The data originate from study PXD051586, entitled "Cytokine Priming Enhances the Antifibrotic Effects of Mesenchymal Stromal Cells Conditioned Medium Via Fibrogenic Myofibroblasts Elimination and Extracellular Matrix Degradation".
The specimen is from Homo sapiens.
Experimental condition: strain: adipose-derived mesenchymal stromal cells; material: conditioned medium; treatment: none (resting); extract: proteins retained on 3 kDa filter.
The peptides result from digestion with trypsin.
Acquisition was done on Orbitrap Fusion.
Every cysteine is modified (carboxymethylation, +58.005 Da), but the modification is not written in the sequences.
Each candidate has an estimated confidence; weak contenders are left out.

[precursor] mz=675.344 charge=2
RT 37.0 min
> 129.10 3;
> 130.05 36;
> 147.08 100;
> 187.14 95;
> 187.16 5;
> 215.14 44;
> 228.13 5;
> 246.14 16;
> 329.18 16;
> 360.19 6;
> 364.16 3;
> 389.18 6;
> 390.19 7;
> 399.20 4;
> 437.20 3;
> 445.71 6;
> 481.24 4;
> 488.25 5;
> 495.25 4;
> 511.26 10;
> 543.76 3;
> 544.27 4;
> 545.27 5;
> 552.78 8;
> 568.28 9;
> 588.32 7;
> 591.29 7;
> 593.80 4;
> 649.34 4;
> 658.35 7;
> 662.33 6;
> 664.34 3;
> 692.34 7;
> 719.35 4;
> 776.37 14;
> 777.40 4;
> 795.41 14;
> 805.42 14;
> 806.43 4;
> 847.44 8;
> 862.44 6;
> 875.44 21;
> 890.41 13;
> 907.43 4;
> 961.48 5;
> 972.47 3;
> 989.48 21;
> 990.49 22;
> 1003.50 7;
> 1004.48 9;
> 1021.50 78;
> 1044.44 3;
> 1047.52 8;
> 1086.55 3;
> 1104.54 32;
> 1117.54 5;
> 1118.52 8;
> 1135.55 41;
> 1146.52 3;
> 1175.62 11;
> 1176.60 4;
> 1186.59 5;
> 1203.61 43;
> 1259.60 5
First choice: TLNPEHLGQGGVQ [0.99]
Molecular formula: C57H92N18O20
Monoisotopic mass: 1348.6735 Da
Cleavages seen: 10 of 12
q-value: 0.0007
Source protein: Complement C3 (C3, Q2UVX4)
Residues: 945-957
Species: Bos taurus
Peak annotations:
> 129.10 3 (unassigned);
> 130.05 36 (y_1-NH3);
> 147.08 100 (y_1);
> 187.14 95 (a_2);
> 187.16 5 (unassigned);
> 215.14 44 (b_2);
> 228.13 5 (y_2-H2O);
> 246.14 16 (y_2);
> 329.18 16 (b_3);
> 360.19 6 (y_4);
> 364.16 3 (internal PEH);
> 389.18 6 (unassigned);
> 390.19 7 (unassigned);
> 399.20 4 (unassigned);
> 437.20 3 (unassigned);
> 445.71 6 (unassigned);
> 481.24 4 (unassigned);
> 488.25 5 (y_5);
> 495.25 4 (unassigned);
> 511.26 10 (y_10++);
> 543.76 3 (b_11-H2O++);
> 544.27 4 (b_11-NH3++);
> 545.27 5 (y_6);
> 552.78 8 (b_11++);
> 568.28 9 (y_11++);
> 588.32 7 (unassigned);
> 591.29 7 (unassigned);
> 593.80 4 (b_12-NH3++);
> 649.34 4 (unassigned);
> 658.35 7 (y_7);
> 662.33 6 (internal PEHLGQ);
> 664.34 3 (a_6);
> 692.34 7 (b_6);
> 719.35 4 (unassigned);
> 776.37 14 (unassigned);
> 777.40 4 (unassigned);
> 795.41 14 (y_8);
> 805.42 14 (b_7);
> 806.43 4 (unassigned);
> 847.44 8 (unassigned);
> 862.44 6 (b_8);
> 875.44 21 (unassigned);
> 890.41 13 (unassigned);
> 907.43 4 (y_9-NH3);
> 961.48 5 (unassigned);
> 972.47 3 (unassigned);
> 989.48 21 (unassigned);
> 990.49 22 (b_9);
> 1003.50 7 (y_10-H2O);
> 1004.48 9 (y_10-NH3);
> 1021.50 78 (y_10);
> 1044.44 3 (unassigned);
> 1047.52 8 (b_10);
> 1086.55 3 (unassigned);
> 1104.54 32 (b_11);
> 1117.54 5 (y_11-H2O);
> 1118.52 8 (y_11-NH3);
> 1135.55 41 (y_11);
> 1146.52 3 (unassigned);
> 1175.62 11 (a_12);
> 1176.60 4 (unassigned);
> 1186.59 5 (b_12-NH3);
> 1203.61 43 (b_12);
> 1259.60 5 (unassigned)